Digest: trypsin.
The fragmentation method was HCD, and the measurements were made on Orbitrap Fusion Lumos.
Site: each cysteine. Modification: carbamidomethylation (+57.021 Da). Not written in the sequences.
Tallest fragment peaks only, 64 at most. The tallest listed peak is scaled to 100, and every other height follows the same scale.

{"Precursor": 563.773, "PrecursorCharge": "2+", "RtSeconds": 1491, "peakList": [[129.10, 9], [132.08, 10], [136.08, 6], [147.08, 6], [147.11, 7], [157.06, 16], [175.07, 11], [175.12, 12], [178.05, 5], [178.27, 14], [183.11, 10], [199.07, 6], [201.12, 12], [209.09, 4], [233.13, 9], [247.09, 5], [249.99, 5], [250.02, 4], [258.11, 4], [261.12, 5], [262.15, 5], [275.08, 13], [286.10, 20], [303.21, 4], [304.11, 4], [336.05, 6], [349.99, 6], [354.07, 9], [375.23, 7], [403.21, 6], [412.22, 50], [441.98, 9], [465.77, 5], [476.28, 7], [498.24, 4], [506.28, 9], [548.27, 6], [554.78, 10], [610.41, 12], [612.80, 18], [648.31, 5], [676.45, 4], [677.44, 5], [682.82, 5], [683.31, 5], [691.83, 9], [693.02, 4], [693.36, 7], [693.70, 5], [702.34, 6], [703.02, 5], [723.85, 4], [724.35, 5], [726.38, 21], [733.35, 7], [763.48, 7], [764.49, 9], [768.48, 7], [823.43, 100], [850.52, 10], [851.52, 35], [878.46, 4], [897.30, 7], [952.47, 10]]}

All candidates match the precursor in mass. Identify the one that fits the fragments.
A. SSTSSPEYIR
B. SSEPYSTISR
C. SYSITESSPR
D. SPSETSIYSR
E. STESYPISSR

Answer: B

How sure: 0.99
Matched peaks: 175.12 [y1], 262.15 [y2], 375.23 [y3], 476.28 [y4], 726.38 [y6], 823.43 [y7], 412.22 [y7^2+], 952.47 [y8], 175.07 [b2], 304.11 [b3], 403.21 [y7-H2O^2+], 157.06 [b2-H2O], 286.10 [b3-H2O], 147.08 [a2], 183.11 [int. IS-H2O], 201.12 [int. IS], 233.13 [int. PY-CO], 261.12 [int. PY], 136.08 [imm. Y]